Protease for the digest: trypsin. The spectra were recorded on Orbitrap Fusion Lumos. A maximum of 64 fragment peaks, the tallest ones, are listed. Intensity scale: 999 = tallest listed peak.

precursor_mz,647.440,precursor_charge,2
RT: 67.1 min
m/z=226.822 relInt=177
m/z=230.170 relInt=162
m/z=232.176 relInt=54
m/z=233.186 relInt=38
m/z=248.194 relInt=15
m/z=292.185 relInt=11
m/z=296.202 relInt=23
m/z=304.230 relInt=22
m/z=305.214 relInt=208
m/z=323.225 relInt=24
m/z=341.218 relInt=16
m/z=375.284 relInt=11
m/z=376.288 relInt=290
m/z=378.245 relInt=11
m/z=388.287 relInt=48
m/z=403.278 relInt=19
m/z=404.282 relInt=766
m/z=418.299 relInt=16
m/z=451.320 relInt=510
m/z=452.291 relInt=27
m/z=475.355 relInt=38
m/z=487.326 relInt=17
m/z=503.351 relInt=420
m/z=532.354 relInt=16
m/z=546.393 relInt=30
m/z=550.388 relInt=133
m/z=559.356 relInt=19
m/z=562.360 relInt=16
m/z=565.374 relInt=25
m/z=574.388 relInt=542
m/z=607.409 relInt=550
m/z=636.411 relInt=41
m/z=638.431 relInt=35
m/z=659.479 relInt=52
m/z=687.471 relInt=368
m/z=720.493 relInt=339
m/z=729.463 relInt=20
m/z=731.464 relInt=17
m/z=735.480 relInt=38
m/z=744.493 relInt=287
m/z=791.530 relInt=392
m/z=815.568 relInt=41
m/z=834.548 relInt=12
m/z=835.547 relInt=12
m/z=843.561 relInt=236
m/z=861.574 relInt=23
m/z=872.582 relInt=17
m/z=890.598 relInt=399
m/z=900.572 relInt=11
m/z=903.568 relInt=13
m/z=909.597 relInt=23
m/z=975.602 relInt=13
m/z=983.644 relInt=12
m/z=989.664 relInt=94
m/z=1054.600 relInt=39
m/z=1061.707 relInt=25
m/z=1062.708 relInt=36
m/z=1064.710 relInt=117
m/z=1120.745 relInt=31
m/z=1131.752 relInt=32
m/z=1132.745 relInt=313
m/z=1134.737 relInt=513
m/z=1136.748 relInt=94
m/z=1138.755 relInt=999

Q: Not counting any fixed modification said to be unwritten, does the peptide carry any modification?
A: Yes, namely a TMTpro tag on the N-terminus and a TMTpro tag on K7.

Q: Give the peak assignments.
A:
- y1 +K[TMTpro], 451.320
- y2 +V, 550.388
- y3 +G, 607.409
- y4 +L, 720.493
- y5 +A, 791.530
- y6 +V, 890.598
- b1 +[TMTpro]-V, 404.282
- b2 +V, 503.351
- b3 +A, 574.388
- b4 +L, 687.471
- b5 +G, 744.493
- b6 +V, 843.561
- a1, 376.288
- a2, 475.355
- a3, 546.393
- a4, 659.479
- a6, 815.568
- p-H2O++, 638.431
- internal VALG, 341.218
- whole tag, 305.214

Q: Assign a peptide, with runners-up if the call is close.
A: [TMTpro]-VVALGVK[TMTpro] [almost certain]

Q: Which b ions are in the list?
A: b1, b2, b3, b4, b5 and b6.

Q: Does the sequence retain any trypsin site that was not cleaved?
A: No.